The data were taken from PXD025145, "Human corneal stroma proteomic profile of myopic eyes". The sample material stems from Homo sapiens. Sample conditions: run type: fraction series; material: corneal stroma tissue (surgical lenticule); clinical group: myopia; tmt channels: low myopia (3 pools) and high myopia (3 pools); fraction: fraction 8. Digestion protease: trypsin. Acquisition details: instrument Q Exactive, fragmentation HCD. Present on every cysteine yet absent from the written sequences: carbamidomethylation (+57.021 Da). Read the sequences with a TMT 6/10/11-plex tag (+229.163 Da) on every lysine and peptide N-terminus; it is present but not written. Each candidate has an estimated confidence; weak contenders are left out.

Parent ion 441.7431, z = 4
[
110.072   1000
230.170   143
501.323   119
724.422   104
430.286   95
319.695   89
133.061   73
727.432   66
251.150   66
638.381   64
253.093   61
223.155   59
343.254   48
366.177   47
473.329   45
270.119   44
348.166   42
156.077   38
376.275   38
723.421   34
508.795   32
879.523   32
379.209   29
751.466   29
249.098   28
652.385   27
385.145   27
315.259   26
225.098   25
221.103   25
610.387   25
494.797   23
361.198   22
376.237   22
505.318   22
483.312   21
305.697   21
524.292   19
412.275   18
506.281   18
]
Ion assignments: 110.072 is imm. H; 133.061 is y1; 223.155 is internal HL-CO; 230.170 is intact tag; 251.150 is internal HL; 253.093 is y2-NH3; 270.119 is y2; 315.259 is a1; 319.695 is b4++; 343.254 is b1; 366.177 is y6-NH3++; 376.237 is b5++; 379.209 is internal HLQ; 385.145 is y3; 412.275 is b2-H2O; 430.286 is b2; 473.329 is a3; 483.312 is b3-H2O; 501.323 is b3; 508.795 is b7++; 610.387 is a4; 638.381 is b4; 751.466 is b5; 879.523 is b6
Proposed sequence: ISAHLQHLHLDHN
Conf.: 0.99
Mods: only the fixed ones
Molecular formula: C75[13C]4H123N24[15N]O21
Theoretical neutral mass: 1762.9430 Da
Error: +0.2 ppm
Intensity explained: 80%
Bond coverage: 10 of 12
Protein match: Keratocan (KERA, O60938)
Location: 280-292
Organism: Homo sapiens
Peptide ends: one end was not made by the enzyme